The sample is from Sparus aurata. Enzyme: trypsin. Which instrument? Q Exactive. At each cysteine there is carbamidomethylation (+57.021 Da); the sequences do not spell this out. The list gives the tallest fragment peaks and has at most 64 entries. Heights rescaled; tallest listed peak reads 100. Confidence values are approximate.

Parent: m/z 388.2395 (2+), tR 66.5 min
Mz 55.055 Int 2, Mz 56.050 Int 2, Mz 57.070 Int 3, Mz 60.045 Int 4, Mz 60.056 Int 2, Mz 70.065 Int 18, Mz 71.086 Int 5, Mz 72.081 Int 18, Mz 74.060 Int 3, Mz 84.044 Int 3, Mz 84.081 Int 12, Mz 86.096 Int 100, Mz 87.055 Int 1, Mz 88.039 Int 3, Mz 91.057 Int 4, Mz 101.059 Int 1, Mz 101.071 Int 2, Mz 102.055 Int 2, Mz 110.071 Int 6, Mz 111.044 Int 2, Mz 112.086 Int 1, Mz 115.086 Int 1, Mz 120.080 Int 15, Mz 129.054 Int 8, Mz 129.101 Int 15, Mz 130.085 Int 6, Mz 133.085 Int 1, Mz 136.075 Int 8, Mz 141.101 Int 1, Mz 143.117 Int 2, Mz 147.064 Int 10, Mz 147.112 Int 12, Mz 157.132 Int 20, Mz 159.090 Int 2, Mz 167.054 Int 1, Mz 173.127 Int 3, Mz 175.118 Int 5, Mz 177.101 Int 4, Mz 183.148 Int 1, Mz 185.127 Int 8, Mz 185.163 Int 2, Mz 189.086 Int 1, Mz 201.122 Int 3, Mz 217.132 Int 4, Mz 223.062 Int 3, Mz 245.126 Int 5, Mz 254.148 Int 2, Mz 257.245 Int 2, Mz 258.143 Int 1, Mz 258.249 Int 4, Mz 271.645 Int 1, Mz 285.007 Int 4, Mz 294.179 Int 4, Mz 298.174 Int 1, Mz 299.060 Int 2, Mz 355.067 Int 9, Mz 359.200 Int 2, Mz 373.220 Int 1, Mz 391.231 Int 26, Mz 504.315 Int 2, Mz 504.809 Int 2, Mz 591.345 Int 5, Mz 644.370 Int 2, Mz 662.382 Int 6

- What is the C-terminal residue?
  Lysine, written K.

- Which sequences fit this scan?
  #1 LASLPFK | 99%

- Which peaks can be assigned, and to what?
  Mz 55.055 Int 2 none, Mz 56.050 Int 2 none, Mz 57.070 Int 3 none, Mz 60.045 Int 4 immonium S, Mz 60.056 Int 2 none, Mz 70.065 Int 18 immonium P, Mz 71.086 Int 5 none, Mz 72.081 Int 18 none, Mz 74.060 Int 3 none, Mz 84.044 Int 3 none, Mz 84.081 Int 12 immonium K-NH3, Mz 86.096 Int 100 immonium L/I, Mz 87.055 Int 1 none, Mz 88.039 Int 3 none, Mz 91.057 Int 4 none, Mz 101.059 Int 1 none, Mz 101.071 Int 2 none, Mz 102.055 Int 2 none, Mz 110.071 Int 6 none, Mz 111.044 Int 2 none, Mz 112.086 Int 1 none, Mz 115.086 Int 1 none, Mz 120.080 Int 15 immonium F, Mz 129.054 Int 8 none, Mz 129.101 Int 15 y1-H2O+, Mz 130.085 Int 6 y1-NH3+, Mz 133.085 Int 1 none, Mz 136.075 Int 8 none, Mz 141.101 Int 1 none, Mz 143.117 Int 2 none, Mz 147.064 Int 10 none, Mz 147.112 Int 12 y1+, Mz 157.132 Int 20 a2+, Mz 159.090 Int 2 none, Mz 167.054 Int 1 none, Mz 173.127 Int 3 internal SL-CO, Mz 175.118 Int 5 none, Mz 177.101 Int 4 none, Mz 183.148 Int 1 none, Mz 185.127 Int 8 b2+, Mz 185.163 Int 2 none, Mz 189.086 Int 1 none, Mz 201.122 Int 3 internal SL, Mz 217.132 Int 4 internal PF-CO, Mz 223.062 Int 3 none, Mz 245.126 Int 5 internal PF, Mz 254.148 Int 2 b3-H2O+, Mz 257.245 Int 2 none, Mz 258.143 Int 1 none, Mz 258.249 Int 4 none, Mz 271.645 Int 1 none, Mz 285.007 Int 4 none, Mz 294.179 Int 4 y2+, Mz 298.174 Int 1 internal SLP, Mz 299.060 Int 2 none, Mz 355.067 Int 9 none, Mz 359.200 Int 2 none, Mz 373.220 Int 1 y3-H2O+, Mz 391.231 Int 26 y3+, Mz 504.315 Int 2 y4+, Mz 504.809 Int 2 none, Mz 591.345 Int 5 y5+, Mz 644.370 Int 2 y6-H2O+, Mz 662.382 Int 6 y6+

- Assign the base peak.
  m/z 86.096 = immonium L/I; the immonium ion of leucine or isoleucine.